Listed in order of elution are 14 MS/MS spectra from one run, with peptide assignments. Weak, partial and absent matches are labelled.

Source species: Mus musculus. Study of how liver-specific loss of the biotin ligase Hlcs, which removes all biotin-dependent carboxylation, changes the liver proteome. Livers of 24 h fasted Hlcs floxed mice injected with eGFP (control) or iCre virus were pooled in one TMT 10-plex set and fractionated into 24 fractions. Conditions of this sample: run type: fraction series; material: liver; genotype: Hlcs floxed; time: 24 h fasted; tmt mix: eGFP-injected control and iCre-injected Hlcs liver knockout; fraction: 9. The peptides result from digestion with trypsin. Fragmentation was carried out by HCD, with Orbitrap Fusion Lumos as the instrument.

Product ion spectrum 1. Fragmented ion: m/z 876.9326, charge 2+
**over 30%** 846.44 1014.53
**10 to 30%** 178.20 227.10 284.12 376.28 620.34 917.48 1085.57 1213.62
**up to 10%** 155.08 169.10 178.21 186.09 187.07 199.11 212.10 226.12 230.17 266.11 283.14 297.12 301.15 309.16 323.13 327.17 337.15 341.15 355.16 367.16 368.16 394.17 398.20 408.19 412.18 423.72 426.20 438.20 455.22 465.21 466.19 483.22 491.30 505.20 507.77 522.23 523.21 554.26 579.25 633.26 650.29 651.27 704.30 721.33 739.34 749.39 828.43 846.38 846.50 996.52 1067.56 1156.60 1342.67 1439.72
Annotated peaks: 155.08 = internal GP, 169.10 = internal AP, 186.09 = b2, 187.07 = internal EG, 199.11 = internal PE-CO, 226.12 = internal AGP, 227.10 = internal PE, 230.17 = intact tag, 266.11 = internal GPE-H2O, 284.12 = internal GPE, 297.12 = b4-NH3, 341.15 = internal GPEG, 355.16 = internal AGPE, 376.28 = y1, 394.17 = b5-NH3, 426.20 = internal PEGAA, 491.30 = y2, 522.23 = b6-H2O, 523.21 = b6-NH3, 579.25 = b7-H2O, 620.34 = y3, 650.29 = b8-H2O, 651.27 = b8-NH3, 721.33 = b9-H2O, 739.34 = b9, 749.39 = y4, 828.43 = y5-H2O, 846.44 = y5, 917.48 = y6, 996.52 = y7-H2O, 1014.53 = y7, 1067.56 = y8-H2O, 1085.57 = y8, 1156.60 = y9, 1213.62 = y10, 1342.67 = y11, 1439.72 = y12
Ranked matches:
- GQAGPEGAAPAPEEDK(tmt)	0.99
Error: -1.3 ppm; Measured neutral mass: 1751.851 Da

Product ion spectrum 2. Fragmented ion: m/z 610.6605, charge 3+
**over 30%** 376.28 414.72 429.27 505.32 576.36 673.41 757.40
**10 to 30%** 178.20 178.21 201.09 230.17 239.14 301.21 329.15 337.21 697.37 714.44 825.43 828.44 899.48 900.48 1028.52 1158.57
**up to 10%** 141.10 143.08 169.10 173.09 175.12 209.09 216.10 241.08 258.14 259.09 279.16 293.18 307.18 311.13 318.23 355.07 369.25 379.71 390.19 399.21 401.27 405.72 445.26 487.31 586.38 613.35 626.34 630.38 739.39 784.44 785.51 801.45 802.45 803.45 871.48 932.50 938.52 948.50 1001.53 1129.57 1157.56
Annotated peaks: none
Ranked matches: unidentified
Measured neutral mass: 1828.960 Da

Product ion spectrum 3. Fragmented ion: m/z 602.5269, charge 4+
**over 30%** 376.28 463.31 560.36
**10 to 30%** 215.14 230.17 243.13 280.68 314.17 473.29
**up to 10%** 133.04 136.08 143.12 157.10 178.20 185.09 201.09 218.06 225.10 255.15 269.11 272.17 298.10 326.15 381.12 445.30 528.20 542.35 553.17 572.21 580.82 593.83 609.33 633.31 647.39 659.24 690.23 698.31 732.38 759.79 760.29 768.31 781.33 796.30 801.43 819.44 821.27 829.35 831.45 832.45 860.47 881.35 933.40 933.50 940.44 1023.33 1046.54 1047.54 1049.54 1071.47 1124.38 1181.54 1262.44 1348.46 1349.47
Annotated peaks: 133.04 = immonium C(cam), 136.08 = immonium Y, 157.10 = internal SP-CO, 185.09 = internal SP, 201.09 = internal EA, 215.14 = a2, 218.06 = internal C(cam)G, 225.10 = internal SH, 230.17 = intact tag, 243.13 = b2, 269.11 = internal MH, 272.17 = y3-NH3++, 280.68 = y3++, 298.10 = internal HC(cam), 314.17 = b3, 326.15 = internal SHT, 376.28 = y1, 381.12 = internal C(cam)GY, 445.30 = y2-H2O, 463.31 = y2, 542.35 = y3-H2O, 560.36 = y3, 647.39 = y4, 801.43 = y6-H2O, 819.44 = y6, 940.44 = b9, 1071.47 = b10, 1181.54 = y9-H2O
Ranked matches:
- LEAVSHTSDMHC(cam)GYGDSPSK(tmt)	0.90
Error: +0.1 ppm; Measured neutral mass: 2406.078 Da

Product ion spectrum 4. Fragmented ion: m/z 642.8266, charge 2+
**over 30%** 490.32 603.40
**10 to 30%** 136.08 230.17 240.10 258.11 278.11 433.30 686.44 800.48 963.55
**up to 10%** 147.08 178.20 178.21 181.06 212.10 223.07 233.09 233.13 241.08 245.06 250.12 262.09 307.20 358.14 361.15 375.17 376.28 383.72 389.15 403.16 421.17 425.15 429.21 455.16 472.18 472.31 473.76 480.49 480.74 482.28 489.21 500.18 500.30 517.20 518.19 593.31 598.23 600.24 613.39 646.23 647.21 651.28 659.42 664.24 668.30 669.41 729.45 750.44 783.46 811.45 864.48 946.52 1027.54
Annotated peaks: 136.08 = immonium Y, 230.17 = intact tag, 240.10 = b2-H2O, 241.08 = b2-NH3, 250.12 = internal YN-CO, 258.11 = b2, 262.09 = internal NM(ox), 278.11 = internal YN, 375.17 = internal NM(ox)L, 376.28 = y1, 403.16 = b3-H2O, 421.17 = b3, 425.15 = internal YNM(ox), 433.30 = y2, 472.31 = y3-H2O, 490.32 = y3, 517.20 = b4-H2O, 518.19 = b4-NH3, 603.40 = y4, 664.24 = b5-H2O, 686.44 = y5-CH4SO, 750.44 = y5, 800.48 = y6-CH4SO, 864.48 = y6, 963.55 = y7-CH4SO, 1027.54 = y7
Ranked matches:
- EQYNM(ox)LGGK(tmt)	0.99
Error: +0.3 ppm; Measured neutral mass: 1283.639 Da

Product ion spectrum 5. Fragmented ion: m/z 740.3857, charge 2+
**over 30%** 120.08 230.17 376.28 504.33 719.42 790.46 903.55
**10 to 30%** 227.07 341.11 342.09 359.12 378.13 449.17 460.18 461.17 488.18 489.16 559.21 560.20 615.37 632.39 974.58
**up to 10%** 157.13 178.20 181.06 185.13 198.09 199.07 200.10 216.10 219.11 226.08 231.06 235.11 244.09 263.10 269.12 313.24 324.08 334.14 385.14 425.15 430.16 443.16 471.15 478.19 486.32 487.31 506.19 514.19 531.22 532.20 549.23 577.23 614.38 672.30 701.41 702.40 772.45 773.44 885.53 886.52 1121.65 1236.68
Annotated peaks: 120.08 = immonium F, 157.13 = internal AL-CO, 185.13 = internal AL, 216.10 = a2, 219.11 = internal FA, 226.08 = b2-H2O, 227.07 = b2-NH3, 230.17 = intact tag, 231.06 = internal DD, 235.11 = internal DF-CO, 244.09 = b2, 263.10 = internal DF, 334.14 = internal DFA, 341.11 = b3-H2O, 342.09 = b3-NH3, 359.12 = b3, 376.28 = y1, 378.13 = internal DDF, 449.17 = internal DDFA, 478.19 = a4, 486.32 = y2-H2O, 487.31 = y2-NH3, 488.18 = b4-H2O, 489.16 = b4-NH3, 504.33 = y2, 506.19 = b4, 549.23 = a5, 559.21 = b5-H2O, 560.20 = b5-NH3, 577.23 = b5, 614.38 = y3-H2O, 615.37 = y3-NH3, 632.39 = y3, 672.30 = b6-H2O, 701.41 = y4-H2O, 702.40 = y4-NH3, 719.42 = y4, 772.45 = y5-H2O, 773.44 = y5-NH3, 790.46 = y5, 885.53 = y6-H2O, 886.52 = y6-NH3, 903.55 = y6, 974.58 = y7, 1121.65 = y8, 1236.68 = y9
Ranked matches:
- QDDFALASQQK(tmt)	0.99
Error: +0.0 ppm; Measured neutral mass: 1478.757 Da

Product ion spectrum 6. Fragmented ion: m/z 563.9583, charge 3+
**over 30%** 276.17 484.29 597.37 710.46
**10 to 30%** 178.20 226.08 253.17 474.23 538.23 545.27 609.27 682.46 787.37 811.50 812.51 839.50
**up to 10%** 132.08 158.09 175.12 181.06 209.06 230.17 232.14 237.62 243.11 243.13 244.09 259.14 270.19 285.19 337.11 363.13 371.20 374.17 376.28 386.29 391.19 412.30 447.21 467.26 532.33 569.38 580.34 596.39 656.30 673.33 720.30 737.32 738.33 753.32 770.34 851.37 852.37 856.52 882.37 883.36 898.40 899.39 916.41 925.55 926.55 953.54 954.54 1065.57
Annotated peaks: 158.09 = y1-NH3, 175.12 = y1, 226.08 = internal EN-H2O, 243.11 = internal NQ, 243.13 = internal LE, 244.09 = internal EN, 253.17 = b2-NH3, 259.14 = y2-NH3, 270.19 = b2, 276.17 = y2, 371.20 = internal RVD, 374.17 = y3-NH3, 391.19 = y3, 467.26 = b4-NH3, 474.23 = y12+++, 484.29 = b4, 538.23 = y4, 545.27 = y5-CH4SO, 569.38 = a5, 580.34 = b5-NH3, 597.37 = b5, 609.27 = y5, 673.33 = y6-CH4SO, 682.46 = a6, 710.46 = b6, 720.30 = y6-NH3, 737.32 = y6, 787.37 = y7-CH4SO, 811.50 = a7, 839.50 = b7, 851.37 = y7, 916.41 = y8-CH4SO, 925.55 = a8, 953.54 = b8
Ranked matches:
- IRVDILENQAM(ox)DTR	0.99
Error: +0.9 ppm; Measured neutral mass: 1688.853 Da

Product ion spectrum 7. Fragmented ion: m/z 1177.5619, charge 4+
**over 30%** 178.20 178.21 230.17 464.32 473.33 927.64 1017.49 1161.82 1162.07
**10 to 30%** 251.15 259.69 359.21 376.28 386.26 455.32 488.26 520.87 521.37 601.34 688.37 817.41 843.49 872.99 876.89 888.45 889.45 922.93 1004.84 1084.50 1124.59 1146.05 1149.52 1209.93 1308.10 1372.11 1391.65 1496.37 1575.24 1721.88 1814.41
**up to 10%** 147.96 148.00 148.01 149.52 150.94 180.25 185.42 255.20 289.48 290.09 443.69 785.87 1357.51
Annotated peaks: 230.17 = intact tag, 359.21 = b1, 376.28 = y1, 455.32 = y2-H2O, 464.32 = y4++, 473.33 = y2, 488.26 = b2, 520.87 = y5++, 521.37 = y5++ M+1, 601.34 = b3, 688.37 = b4, 817.41 = b5, 888.45 = b6, 889.45 = b6 M+1, 922.93 = b17++, 927.64 = y4, 1017.49 = b7, 1084.50 = b20++
Ranked matches:
- (tmt)-EEISEAEPGGGSSGDGRPPEESTQEMM(ox)EEEEEIPK(tmt)PK(tmt) with an M+2 precursor	0.45
- (tmt)-EEISEAEPGGGSSGDGRPPEESTQEM(ox)MEEEEEIPK(tmt)PK(tmt) with an M+2 precursor	0.40
Measured neutral mass: 4706.218 Da (M+2 peak)

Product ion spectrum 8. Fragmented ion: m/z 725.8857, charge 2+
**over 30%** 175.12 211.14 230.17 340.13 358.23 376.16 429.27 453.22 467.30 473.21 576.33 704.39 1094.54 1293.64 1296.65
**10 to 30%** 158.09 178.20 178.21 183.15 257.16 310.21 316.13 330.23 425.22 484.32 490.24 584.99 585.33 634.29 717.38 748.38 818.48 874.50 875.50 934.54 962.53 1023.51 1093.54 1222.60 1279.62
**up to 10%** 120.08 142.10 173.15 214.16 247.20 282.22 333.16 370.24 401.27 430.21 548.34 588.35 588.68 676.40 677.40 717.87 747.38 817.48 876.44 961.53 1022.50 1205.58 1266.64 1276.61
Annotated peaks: 120.08 = immonium F, 158.09 = y1-NH3, 175.12 = y1, 230.17 = intact tag, 330.23 = a1, 358.23 = b1, 376.16 = y2-NH3, 401.27 = a2, 429.27 = b2, 473.21 = y3-NH3, 490.24 = y3, 548.34 = a3, 576.33 = b3, 634.29 = y5, 676.40 = a4, 704.39 = b4, 747.38 = y6, 817.48 = b5, 874.50 = b6, 961.53 = b7, 1022.50 = y8, 1093.54 = y9
Ranked matches:
- (tmt)-QAFQIGSPW(diox)R	0.90
Error: +0.1 ppm; Measured neutral mass: 1449.757 Da

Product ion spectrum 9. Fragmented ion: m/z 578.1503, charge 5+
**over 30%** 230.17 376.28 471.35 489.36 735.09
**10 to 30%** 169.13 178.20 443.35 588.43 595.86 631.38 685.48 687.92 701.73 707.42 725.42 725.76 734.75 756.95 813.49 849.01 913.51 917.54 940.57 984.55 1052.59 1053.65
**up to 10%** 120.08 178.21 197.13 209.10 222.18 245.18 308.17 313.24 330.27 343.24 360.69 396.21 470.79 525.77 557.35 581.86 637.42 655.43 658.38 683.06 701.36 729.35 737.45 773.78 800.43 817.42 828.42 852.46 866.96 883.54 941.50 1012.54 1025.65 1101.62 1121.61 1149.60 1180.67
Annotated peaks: 169.13 = internal VP-CO, 197.13 = internal VP, 209.10 = internal HA, 230.17 = intact tag, 245.18 = y2++, 308.17 = internal GLH, 330.27 = a1, 343.24 = y4++, 376.28 = y1, 443.35 = a2, 470.79 = b7++, 471.35 = b2, 489.36 = y2, 588.43 = y3, 595.86 = b9++, 631.38 = b10++, 637.42 = b4-H2O, 655.43 = b4, 685.48 = y4, 687.92 = b11++, 701.73 = b18+++, 707.42 = y11++, 734.75 = b19+++, 735.09 = b19+++ M+1, 737.45 = b12++, 756.95 = y12++, 773.78 = y20+++, 813.49 = y13++, 849.01 = y14++, 883.54 = b6, 917.54 = y15++, 940.57 = b7, 1025.65 = a8, 1053.65 = b8, 1101.62 = b19++
Ranked matches:
- K(tmt)LPSVEGLHAIVVSDRDGVPVIK(tmt)	0.98
Error: +1.5 ppm; Measured neutral mass: 2885.715 Da

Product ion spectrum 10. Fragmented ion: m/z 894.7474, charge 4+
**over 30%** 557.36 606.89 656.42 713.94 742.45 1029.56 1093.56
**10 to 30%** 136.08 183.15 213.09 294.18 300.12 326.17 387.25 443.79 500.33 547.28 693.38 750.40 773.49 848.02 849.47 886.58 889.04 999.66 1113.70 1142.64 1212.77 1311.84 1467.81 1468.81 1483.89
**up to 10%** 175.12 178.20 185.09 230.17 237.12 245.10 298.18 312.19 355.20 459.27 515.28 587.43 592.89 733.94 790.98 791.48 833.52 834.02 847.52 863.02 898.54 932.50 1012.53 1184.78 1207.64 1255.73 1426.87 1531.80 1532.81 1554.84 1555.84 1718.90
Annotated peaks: 136.08 = immonium Y, 175.12 = y1, 185.09 = internal SP, 213.09 = internal PD, 230.17 = intact tag, 245.10 = internal PM(ox), 294.18 = internal PIT-H2O, 300.12 = internal SPD, 312.19 = internal PIT, 326.17 = internal PDI, 387.25 = b3++, 443.79 = b4++, 459.27 = y4, 500.33 = b5++, 515.28 = y10-CH4SO++, 547.28 = y10++, 557.36 = b6++, 587.43 = b1, 606.89 = b7++, 656.42 = b8++, 693.38 = y6, 713.94 = b9++, 733.94 = b10-NH3++, 742.45 = b10++, 750.40 = y7, 773.49 = b3, 790.98 = b11++, 791.48 = b11++ M+1, 847.52 = b12++, 848.02 = b12++ M+1, 849.47 = y8, 886.58 = b4, 889.04 = b13-H2O++, 932.50 = y9-CH4SO, 999.66 = b5, 1029.56 = y10-CH4SO, 1093.56 = y10, 1113.70 = b6, 1142.64 = y11-CH4SO, 1184.78 = a7, 1212.77 = b7, 1255.73 = y12-CH4SO, 1311.84 = b8, 1426.87 = b9, 1467.81 = y14-CH4SO, 1468.81 = y14-CH4SO M+1, 1483.89 = b10, 1531.80 = y14, 1532.81 = y14 M+1, 1554.84 = y15-CH4SO, 1555.84 = y15-CH4SO M+1
Ranked matches:
- (tmt)-K(tmt)ADIINVVN(deam)GPITYSPDILPM(ox)VGPHQGVR	0.95
Error: +0.5 ppm; Measured neutral mass: 3574.960 Da

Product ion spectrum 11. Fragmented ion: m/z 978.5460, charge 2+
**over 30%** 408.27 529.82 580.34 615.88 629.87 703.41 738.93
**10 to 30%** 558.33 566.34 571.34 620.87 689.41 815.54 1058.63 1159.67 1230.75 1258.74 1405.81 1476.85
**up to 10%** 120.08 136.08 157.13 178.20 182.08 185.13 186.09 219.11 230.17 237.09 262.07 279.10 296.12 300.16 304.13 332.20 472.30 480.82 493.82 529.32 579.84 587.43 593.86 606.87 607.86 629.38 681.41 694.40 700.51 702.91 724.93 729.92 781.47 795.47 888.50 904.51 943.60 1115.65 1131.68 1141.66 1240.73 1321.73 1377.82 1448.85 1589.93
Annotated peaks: 120.08 = immonium F, 136.08 = immonium Y, 157.13 = internal AL-CO, 182.08 = y1, 185.13 = internal AL, 186.09 = internal AN, 219.11 = internal FA, 230.17 = intact tag, 279.10 = y2-NH3, 296.12 = y2, 332.20 = internal FAL, 571.34 = b6-H2O++, 580.34 = b6++, 587.43 = b1, 620.87 = b7-H2O++, 629.87 = b7++, 694.40 = b8-H2O++, 700.51 = b2, 703.41 = b8++, 729.92 = b9-H2O++, 738.93 = b9++, 795.47 = b10++, 815.54 = b3, 943.60 = b4, 1058.63 = b5, 1131.68 = a6, 1141.66 = b6-H2O, 1159.67 = b6, 1230.75 = a7, 1240.73 = b7-H2O, 1258.74 = b7, 1377.82 = a8, 1405.81 = b8, 1448.85 = a9, 1476.85 = b9, 1589.93 = b10
Ranked matches:
- (tmt)-K(tmt)LDQDTVFALANY	0.99
Error: +0.2 ppm; Measured neutral mass: 1955.077 Da

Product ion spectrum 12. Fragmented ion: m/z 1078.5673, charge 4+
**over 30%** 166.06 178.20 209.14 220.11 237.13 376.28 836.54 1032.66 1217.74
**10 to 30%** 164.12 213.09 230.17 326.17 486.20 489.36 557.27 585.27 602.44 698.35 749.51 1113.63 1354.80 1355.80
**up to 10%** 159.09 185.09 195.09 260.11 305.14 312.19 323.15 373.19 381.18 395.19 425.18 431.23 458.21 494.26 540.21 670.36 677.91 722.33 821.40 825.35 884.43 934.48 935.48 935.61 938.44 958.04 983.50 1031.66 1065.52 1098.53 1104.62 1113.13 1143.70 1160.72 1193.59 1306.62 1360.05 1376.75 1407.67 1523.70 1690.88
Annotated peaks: 159.09 = immonium W, 185.09 = internal PD-CO, 195.09 = internal HG, 209.14 = a2, 213.09 = internal PD, 230.17 = intact tag, 237.13 = b2, 260.11 = internal C(cam)V, 312.19 = internal TPL, 323.15 = internal HGQ, 326.17 = internal PDL, 373.19 = internal LC(cam)V, 376.28 = y1, 425.18 = internal DAHT, 431.23 = internal PVSF, 486.20 = internal PDLC(cam), 489.36 = y2, 585.27 = internal PDLC(cam)V, 602.44 = y3, 677.91 = y10++, 698.35 = internal PDLC(cam)VI, 722.33 = b6, 749.51 = y4, 821.40 = b7, 836.54 = y5, 934.48 = b8, 935.48 = b8 M+1, 935.61 = y6, 1032.66 = y7, 1104.62 = y19-NH3++, 1113.13 = y19++, 1113.63 = y19++ M+1, 1143.70 = y8-NH3, 1160.72 = y8, 1217.74 = y9, 1354.80 = y10, 1355.80 = y10 M+1, 1376.75 = y24-NH3++
Ranked matches:
- VHPDLC(cam)VIWVDAHTDINTPLTTSSGNLHGQPVSFLLK(tmt)	0.90
Error: +0.9 ppm; Measured neutral mass: 4310.240 Da

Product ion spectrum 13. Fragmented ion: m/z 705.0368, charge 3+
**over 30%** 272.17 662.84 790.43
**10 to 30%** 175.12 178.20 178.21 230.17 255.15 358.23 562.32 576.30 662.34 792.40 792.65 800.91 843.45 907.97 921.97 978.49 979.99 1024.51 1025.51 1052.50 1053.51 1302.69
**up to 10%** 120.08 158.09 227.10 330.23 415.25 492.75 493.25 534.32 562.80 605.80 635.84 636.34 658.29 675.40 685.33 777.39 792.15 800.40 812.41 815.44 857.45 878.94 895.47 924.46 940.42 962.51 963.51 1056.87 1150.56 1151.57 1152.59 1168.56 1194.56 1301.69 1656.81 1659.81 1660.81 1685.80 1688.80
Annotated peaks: 120.08 = immonium F, 158.09 = y1-NH3, 175.12 = y1, 230.17 = intact tag, 255.15 = y2-NH3, 272.17 = y2, 330.23 = a1, 358.23 = b1, 415.25 = b2, 534.32 = a3, 562.32 = b3, 605.80 = y10++, 662.34 = y11++, 675.40 = b4, 790.43 = b5, 815.44 = y7, 962.51 = y8, 963.51 = y8 M+1
Ranked matches:
- (tmt)-QGFIDLPEFPFGLEPR, carrying a sodium ion in place of a proton (+21.982 Da) at an undetermined site	0.90
Measured neutral mass: 2112.089 Da

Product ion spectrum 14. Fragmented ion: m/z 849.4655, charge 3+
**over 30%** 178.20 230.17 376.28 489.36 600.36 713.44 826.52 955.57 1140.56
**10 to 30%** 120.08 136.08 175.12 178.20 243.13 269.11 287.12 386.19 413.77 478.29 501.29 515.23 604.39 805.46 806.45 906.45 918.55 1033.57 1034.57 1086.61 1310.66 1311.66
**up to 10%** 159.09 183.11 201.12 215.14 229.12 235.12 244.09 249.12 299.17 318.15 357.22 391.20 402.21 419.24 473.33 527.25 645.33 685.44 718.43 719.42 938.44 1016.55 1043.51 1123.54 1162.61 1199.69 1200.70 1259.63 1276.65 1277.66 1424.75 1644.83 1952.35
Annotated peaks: 183.11 = internal LS-H2O, 201.12 = internal LS, 215.14 = internal IE-CO, 229.12 = internal N(deam)L, 230.17 = intact tag, 243.13 = internal IE, 244.09 = internal NE, 299.17 = internal LAN, 376.28 = y1, 489.36 = y2, 501.29 = b3, 600.36 = b4, 604.39 = y3, 685.44 = a5, 713.44 = b5, 718.43 = y4, 805.46 = y5, 826.52 = b6, 918.55 = y6, 955.57 = b7, 1016.55 = y7-NH3, 1033.57 = y7, 1034.57 = y7 M+1, 1086.61 = b8, 1162.61 = y8, 1199.69 = b9, 1200.70 = b9 M+1, 1259.63 = y9-NH3, 1276.65 = y9, 1277.66 = y9 M+1
Ranked matches:
- (tmt)-GVDVIIEMLANEN(deam)LSNDLK(tmt)	0.95
Error: +1.2 ppm; Measured neutral mass: 2545.375 Da